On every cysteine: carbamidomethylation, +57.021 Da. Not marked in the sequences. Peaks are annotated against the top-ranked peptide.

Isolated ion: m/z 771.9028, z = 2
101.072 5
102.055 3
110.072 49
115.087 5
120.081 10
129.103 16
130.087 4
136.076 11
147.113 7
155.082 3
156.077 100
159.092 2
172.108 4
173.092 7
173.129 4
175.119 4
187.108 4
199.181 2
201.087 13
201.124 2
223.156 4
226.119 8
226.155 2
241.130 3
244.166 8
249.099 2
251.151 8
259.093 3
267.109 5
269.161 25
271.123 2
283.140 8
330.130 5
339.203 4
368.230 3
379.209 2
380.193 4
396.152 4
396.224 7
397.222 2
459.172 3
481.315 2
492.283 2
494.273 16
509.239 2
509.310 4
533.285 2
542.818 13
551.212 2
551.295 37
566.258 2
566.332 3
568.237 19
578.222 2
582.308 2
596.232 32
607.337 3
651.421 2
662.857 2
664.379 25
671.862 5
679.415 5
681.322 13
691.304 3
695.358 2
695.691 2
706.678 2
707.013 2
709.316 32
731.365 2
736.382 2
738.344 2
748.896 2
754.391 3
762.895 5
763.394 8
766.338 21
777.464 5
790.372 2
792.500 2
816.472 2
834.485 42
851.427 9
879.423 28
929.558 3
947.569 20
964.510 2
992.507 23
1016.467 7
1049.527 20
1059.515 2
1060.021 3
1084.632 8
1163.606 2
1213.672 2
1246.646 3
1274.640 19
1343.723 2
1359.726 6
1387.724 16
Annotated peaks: 156.077 = y1 | 110.072 = imm. H | 834.485 = y8 | 551.295 = y5 | 709.316 = b6 | 596.232 = b5 | 879.423 = b8 | 269.161 = y2 | 664.379 = y6 | 992.507 = b9 | 766.338 = b7 | 947.569 = y9 | 1049.527 = b10 | 568.237 = a5 | 1274.640 = b12 | 1387.724 = b13 | 494.273 = y4 | 681.322 = a6 | 201.087 = b2 | 542.818 = y10^2 | 851.427 = a8 | 1084.632 = y10 | 251.151 = y2-H2O | 763.394 = parent-NH3^2 | 226.119 = PQ internal | 283.140 = GPQ internal | 173.092 = a2 | 396.224 = LGPQ internal | 1359.726 = a13 | 777.464 = y7 | 330.130 = b3 | 671.862 = y12^2 | 267.109 = EH internal | 101.072 = imm. Q | 762.895 = parent-H2O^2 | 380.193 = y3-NH3 | 339.203 = PQL internal | 396.152 = EEH internal | 102.055 = imm. E | 459.172 = b4 | 155.082 = GP internal | 691.304 = b6-H2O | 1246.646 = a12 | 259.093 = EE internal | 607.337 = y11^2 | 578.222 = b5-H2O | 662.857 = y12-H2O^2 | 736.382 = y13^2 | 397.222 = y3 | 1213.672 = y11 | 509.239 = EEHL internal | 249.099 = EH-H2O internal | 964.510 = a9 | 379.209 = y3-H2O | 738.344 = a7
Peptide call: AEEEHLGILGPQLH
Confidence: high, 99%
Precursor error: +4.7 ppm
Explained intensity: 82%
Protein: Ceruloplasmin (CP, P00450)
Position in protein: 800-813
Protein's organism: Homo sapiens
Stretches of unproven order: none

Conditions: Sampled organism(s): Homo sapiens. Sample details: material: blood plasma. How were the ions fragmented? By HCD.